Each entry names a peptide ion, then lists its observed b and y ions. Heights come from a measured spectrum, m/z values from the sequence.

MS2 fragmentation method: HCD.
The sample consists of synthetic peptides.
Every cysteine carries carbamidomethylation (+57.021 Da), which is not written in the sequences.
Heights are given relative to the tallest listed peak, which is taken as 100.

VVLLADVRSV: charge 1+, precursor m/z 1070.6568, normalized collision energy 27
{312.228, 6} b3+
{361.219, 7} y3+
{425.312, 2} b4+
{460.288, 100} y4+
{496.349, 3} b5+
{575.315, 3} y5+
{611.376, 6} b6+
{710.445, 3} b7+
{866.546, 9} b8+
{953.578, 3} b9+
{971.588, 21} y9+

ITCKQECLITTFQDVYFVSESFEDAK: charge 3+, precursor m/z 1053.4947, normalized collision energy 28
{215.139, 10} b2+
{218.150, 12} y2+
{333.177, 16} y3+
{460.702, 10} b7++
{462.219, 10} y4+
{517.244, 22} b8++
{609.288, 21} y5+
{624.310, 13} b10++
{631.323, 13} b5+
{696.320, 30} y6+
{760.366, 15} b6+
{825.362, 15} y7+
{869.911, 14} b14++
{912.395, 100} y8+
{920.396, 12} b7+
{1011.463, 67} y9+
{1033.480, 50} b8+
{1146.565, 54} b9+
{1158.531, 87} y10+
{1247.612, 19} b10+
{1321.595, 81} y11+
{1348.660, 18} b11+
{1420.663, 23} y12+
{1535.690, 20} y13+

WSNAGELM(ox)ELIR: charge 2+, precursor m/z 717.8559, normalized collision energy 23
{175.119, 30} y1+
{274.119, 30} b2+
{288.203, 20} y2+
{388.162, 24} b3+
{401.287, 8} y3+
{459.199, 38} b4+
{516.220, 5} b5+
{524.279, 4} y9++
{530.330, 15} y4+
{581.300, 40} y10++
{624.816, 14} y11++
{645.263, 12} b6+
{677.365, 36} y5+
{758.347, 5} b7+
{790.449, 41} y6+
{905.382, 4} b8+
{919.492, 19} y7+
{976.513, 100} y8+
{1034.425, 3} b9+
{1047.550, 34} y9+
{1147.509, 4} b10+
{1161.593, 47} y10+
{1248.625, 30} y11+
{1260.593, 12} b11+

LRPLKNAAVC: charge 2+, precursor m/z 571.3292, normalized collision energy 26
{179.048, 69} y1+
{270.192, 33} b2+
{278.117, 57} y2+
{432.774, 27} b8++
{482.309, 100} b9++
{608.424, 18} b5+
{864.541, 44} b8+
{872.466, 25} y8+
{963.610, 56} b9+

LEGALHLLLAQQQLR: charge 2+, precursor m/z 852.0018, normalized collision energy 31
{175.119, 12} y1+
{243.134, 6} b2+
{288.203, 4} y2+
{300.155, 13} b3+
{371.193, 23} b4+
{416.262, 5} y3+
{484.277, 5} b5+
{544.320, 9} y4+
{610.367, 39} y10++
{621.336, 44} b6+
{666.909, 9} y11++
{672.379, 19} y5+
{702.428, 3} y12++
{730.938, 20} y13++
{734.420, 39} b7+
{743.416, 54} y6+
{795.460, 7} y14++
{847.504, 25} b8+
{856.500, 64} y7+
{960.588, 13} b9+
{969.584, 100} y8+
{1031.625, 6} b10+
{1082.668, 82} y9+
{1159.683, 3} b11+
{1219.727, 55} y10+
{1287.742, 2} b12+
{1332.811, 9} y11+
{1415.801, 1} b13+
{1460.870, 4} y13+
{1528.885, 3} b14+

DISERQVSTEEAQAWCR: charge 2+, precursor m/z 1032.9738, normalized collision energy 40
{175.119, 100} y1+
{229.118, 49} b2+
{316.150, 20} b3+
{335.150, 24} y2+
{521.229, 15} y3+
{592.266, 28} y4+
{601.294, 42} b5+
{720.325, 19} y5+
{729.353, 8} b6+
{791.362, 48} y6+
{810.881, 23} y13++
{828.421, 20} b7+
{915.453, 13} b8+
{920.404, 39} y7+
{975.460, 60} y16++
{1049.447, 24} y8+
{1145.543, 29} b10+
{1150.495, 27} y9+
{1237.527, 91} y10+
{1274.586, 35} b11+
{1336.595, 45} y11+
{1345.623, 19} b12+
{1464.654, 25} y12+
{1473.682, 12} b13+
{1544.719, 10} b14+

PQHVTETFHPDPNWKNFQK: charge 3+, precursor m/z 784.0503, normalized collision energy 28
{147.113, 6} y1+
{226.119, 81} b2+
{275.171, 5} y2+
{363.178, 31} b3+
{422.240, 5} y3+
{462.246, 22} b4+
{531.280, 42} y8++
{536.283, 13} y4+
{539.259, 30} b9++
{637.320, 59} y10++
{645.299, 55} b11++
{692.336, 7} b6+
{705.849, 4} y11++
{829.907, 7} y13++
{894.429, 5} y14++
{940.452, 18} b8+
{944.952, 51} y15++
{994.487, 48} y16++
{1061.553, 55} y8+
{1063.016, 100} y17++
{1077.511, 25} b9+
{1273.632, 33} y10+

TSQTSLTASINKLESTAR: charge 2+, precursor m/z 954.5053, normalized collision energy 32
{175.119, 38} y1+
{246.156, 9} y2+
{418.193, 11} b4+
{434.236, 33} y4+
{563.278, 12} y5+
{618.309, 10} b6+
{676.362, 16} y6+
{745.912, 42} y14++
{796.436, 31} y15++
{804.457, 14} y7+
{860.465, 34} y16++
{918.500, 65} y8+
{1031.584, 36} y9+
{1118.616, 89} y10+
{1189.654, 90} y11+
{1290.701, 100} y12+
{1403.785, 34} y13+
{1490.817, 19} y14+